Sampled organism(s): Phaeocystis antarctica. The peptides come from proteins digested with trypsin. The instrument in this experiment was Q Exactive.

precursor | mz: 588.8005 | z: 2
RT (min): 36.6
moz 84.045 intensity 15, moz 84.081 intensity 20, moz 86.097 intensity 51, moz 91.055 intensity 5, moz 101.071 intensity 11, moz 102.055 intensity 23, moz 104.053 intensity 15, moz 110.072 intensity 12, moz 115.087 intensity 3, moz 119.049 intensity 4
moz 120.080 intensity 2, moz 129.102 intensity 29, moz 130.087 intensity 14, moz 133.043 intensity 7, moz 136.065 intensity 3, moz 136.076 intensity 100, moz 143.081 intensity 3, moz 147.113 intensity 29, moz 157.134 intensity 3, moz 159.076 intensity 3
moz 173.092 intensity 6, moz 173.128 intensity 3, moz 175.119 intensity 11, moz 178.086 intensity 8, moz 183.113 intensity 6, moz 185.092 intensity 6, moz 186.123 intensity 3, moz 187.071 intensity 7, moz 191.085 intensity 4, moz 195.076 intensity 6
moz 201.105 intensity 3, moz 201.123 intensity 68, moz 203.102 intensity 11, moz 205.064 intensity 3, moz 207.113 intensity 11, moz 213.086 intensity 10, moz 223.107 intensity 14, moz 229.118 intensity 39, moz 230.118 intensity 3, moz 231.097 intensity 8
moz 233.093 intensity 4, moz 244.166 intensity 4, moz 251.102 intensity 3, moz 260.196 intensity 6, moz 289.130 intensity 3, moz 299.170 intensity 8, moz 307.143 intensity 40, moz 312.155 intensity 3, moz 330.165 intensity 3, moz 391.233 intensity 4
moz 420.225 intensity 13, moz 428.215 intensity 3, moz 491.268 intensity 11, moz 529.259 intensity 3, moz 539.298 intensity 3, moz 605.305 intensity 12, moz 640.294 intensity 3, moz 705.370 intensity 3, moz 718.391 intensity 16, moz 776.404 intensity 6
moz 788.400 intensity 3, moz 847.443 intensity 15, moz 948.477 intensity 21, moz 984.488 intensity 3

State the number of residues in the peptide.
10 amino acid residues.

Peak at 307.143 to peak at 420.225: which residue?
The distance between the peaks is 113.082, which fits the residue mass of leucine or isoleucine (L/I), 113.084.

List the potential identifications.
VETELNAIC(cam)K, 0.99

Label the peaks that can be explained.
| m/z | ion |
|---|---|
| 84.05 | immonium E-H2O |
| 84.08 | immonium K-NH3 |
| 86.10 | immonium L/I |
| 102.06 | immonium E |
| 129.10 | y1-H2O |
| 130.09 | y1-NH3 |
| 133.04 | immonium C(cam) |
| 147.11 | y1 |
| 201.12 | a2 |
| 203.10 | int ET-CO |
| 213.09 | int ET-H2O |
| 229.12 | b2 |
| 231.10 | int ET |
| 289.13 | y2-H2O |
| 299.17 | int LNA |
| 307.14 | y2 |
| 312.16 | b3-H2O |
| 330.17 | b3 |
| 420.23 | y3 |
| 428.22 | int ELNA |
| 491.27 | y4 |
| 605.31 | y5 |
| 718.39 | y6 |
| 847.44 | y7 |
| 948.48 | y8 |

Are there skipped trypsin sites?
Missed sites: 0.